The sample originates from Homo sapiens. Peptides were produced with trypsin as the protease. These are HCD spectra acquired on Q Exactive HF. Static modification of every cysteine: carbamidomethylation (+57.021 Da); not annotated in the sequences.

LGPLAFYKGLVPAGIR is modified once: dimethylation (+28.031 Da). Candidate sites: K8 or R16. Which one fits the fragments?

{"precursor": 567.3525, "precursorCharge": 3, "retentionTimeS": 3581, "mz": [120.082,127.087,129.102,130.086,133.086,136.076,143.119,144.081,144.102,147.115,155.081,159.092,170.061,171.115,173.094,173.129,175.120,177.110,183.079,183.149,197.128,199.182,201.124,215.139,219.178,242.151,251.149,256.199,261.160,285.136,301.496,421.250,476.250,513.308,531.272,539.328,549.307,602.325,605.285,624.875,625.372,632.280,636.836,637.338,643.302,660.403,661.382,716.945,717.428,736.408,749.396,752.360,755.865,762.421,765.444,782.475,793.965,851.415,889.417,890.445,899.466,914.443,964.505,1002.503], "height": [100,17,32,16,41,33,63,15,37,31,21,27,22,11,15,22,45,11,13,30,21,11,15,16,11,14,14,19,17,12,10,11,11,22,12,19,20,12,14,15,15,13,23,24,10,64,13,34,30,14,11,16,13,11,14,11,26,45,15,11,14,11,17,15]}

LGPLAFYK[+28.0313]GLVPAGIR, modified at K8. y1 at 175.120, y5 at 513.308 and y8 at 782.475 can be explained by K8 but not by R16.

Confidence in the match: strong
Peak annotations: 175.120 [y1] | 513.308 [y5] | 782.475 [y8] | 624.875 [y11^2+] | 660.403 [y12^2+] | 716.945 [y13^2+] | 793.965 [y15^2+] | 171.115 [b2] | 762.421 [b7] | 143.119 [a2] | 242.151 [internal-AGI] | 120.082 [Imm-F] | 136.076 [Imm-Y] | 625.372 [y11^2+ M+1]